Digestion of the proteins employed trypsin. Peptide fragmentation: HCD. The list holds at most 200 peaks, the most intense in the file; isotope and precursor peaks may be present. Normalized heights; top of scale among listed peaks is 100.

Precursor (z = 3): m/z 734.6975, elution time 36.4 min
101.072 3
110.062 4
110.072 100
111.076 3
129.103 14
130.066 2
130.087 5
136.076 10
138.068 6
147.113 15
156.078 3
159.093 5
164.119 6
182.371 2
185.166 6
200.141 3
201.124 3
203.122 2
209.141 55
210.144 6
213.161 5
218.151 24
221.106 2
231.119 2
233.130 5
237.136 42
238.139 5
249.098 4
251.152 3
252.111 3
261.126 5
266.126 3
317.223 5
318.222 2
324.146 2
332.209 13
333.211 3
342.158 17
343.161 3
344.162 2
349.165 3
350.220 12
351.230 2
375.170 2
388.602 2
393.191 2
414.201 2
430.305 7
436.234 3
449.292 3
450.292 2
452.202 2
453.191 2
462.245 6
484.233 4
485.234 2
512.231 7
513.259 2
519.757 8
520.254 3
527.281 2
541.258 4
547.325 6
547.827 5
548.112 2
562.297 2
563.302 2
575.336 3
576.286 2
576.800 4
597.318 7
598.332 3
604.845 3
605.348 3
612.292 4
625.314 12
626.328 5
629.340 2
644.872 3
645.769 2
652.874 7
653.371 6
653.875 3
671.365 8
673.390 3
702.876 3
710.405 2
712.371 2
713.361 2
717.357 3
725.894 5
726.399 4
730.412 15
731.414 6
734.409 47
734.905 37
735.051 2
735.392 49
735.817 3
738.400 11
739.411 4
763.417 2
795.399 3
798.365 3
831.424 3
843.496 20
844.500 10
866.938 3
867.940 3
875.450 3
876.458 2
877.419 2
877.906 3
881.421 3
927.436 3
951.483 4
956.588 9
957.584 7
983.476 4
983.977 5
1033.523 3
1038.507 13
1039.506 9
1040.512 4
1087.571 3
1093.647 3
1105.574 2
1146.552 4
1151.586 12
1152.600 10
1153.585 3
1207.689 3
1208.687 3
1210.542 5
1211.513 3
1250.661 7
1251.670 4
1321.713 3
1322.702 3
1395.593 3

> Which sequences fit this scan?
HVIVTTGVGQHQM(ox)WAAQHW
ID confidence: firm

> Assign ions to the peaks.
{"101.072": "imm. Q", "110.072": "imm. H", "111.076": "imm. H M+1", "159.093": "imm. W", "209.141": "a(2)", "210.144": "a(2) M+1", "237.136": "b(2)", "238.139": "b(2) M+1", "324.146": "y(2)-H2O", "332.209": "b(3)-H2O", "333.211": "b(3)-H2O M+1", "342.158": "y(2)", "343.161": "y(2) M+1", "344.162": "y(2) M+2", "350.220": "b(3)", "449.292": "b(4)", "450.292": "b(4) M+1", "453.191": "y(3)-NH3", "541.258": "y(4)", "612.292": "y(5)", "629.340": "b(12)++", "713.361": "parent-CH4SO+++", "798.365": "y(6)", "831.424": "b(15)++", "866.938": "b(16)++", "951.483": "y(17)-CH4SO++", "983.476": "y(17)++", "983.977": "y(17)++ M+1", "1210.542": "y(9)", "1395.593": "y(11)"}

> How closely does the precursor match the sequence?
The deviation from the calculated m/z of 734.6936 is +5.4 ppm.

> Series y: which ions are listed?
y2, y4, y5, y6, y9, y11 and y17.

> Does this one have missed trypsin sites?
No site was missed.

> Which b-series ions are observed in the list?
b2, b3, b4, b12, b15 and b16.